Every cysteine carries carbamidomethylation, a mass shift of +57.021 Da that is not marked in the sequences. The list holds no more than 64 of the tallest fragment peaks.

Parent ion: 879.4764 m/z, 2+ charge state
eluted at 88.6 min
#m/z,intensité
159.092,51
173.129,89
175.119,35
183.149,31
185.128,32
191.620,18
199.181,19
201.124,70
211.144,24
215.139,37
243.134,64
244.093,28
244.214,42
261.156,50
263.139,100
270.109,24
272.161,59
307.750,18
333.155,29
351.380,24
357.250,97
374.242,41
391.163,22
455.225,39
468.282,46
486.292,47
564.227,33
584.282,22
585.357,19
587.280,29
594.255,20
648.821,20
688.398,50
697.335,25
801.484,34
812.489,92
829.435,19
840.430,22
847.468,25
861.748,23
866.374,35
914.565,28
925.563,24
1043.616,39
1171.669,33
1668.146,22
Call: LETGWQELITNVLNK (99%)
Modifications: none | Formula: C79H128N20O25 | Calculated monoisotopic mass: 1756.9359 Da | Precursor error: +1.3 ppm | Matched intensity: 27% | Bonds covered: 8 of 14 | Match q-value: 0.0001 | From protein: DOP1 N-terminal domain-containing protein (EHI_179920, C4M643) | Residues: 1218-1232 | Species: Entamoeba histolytica | Observed mass: 1756.938 Da
Interpreted peaks: 261.156 y2+; 374.242 y3+; 688.398 y6+; 801.484 y7+; 914.565 y8+; 1043.616 y9+; 1171.669 y10+; 243.134 b2+; 587.280 b5+; 697.335 b6-H2O+; 215.139 a2+; 159.092 W immonium

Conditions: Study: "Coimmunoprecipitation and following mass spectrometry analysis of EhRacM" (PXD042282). Organism(s): Entamoeba histolytica HM-1:IMSS. The study asks which proteins bind the Rho small GTPase EhRacM, a negative regulator of macropinocytosis in Entamoeba histolytica. HA-tagged EhRacM and an empty HA vector (mock) were expressed in trophozoites, crosslinked, and immunoprecipitated with anti-HA. Three independent co-IP pairs were analysed by shotgun proteomics. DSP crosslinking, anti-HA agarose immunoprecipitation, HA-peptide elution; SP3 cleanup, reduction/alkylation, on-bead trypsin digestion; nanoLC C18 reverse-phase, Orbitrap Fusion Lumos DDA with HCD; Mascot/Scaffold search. Conditions of this sample: strain: HM-1:IMSS; material: trophozoites; genotype: HA-EhRacM overexpression; treatment: DSP crosslinking; medium: BIS medium; extract: anti-HA co-immunoprecipitation eluate. Peptides were generated by digestion with trypsin. Mass spectrometer: Orbitrap Fusion Lumos.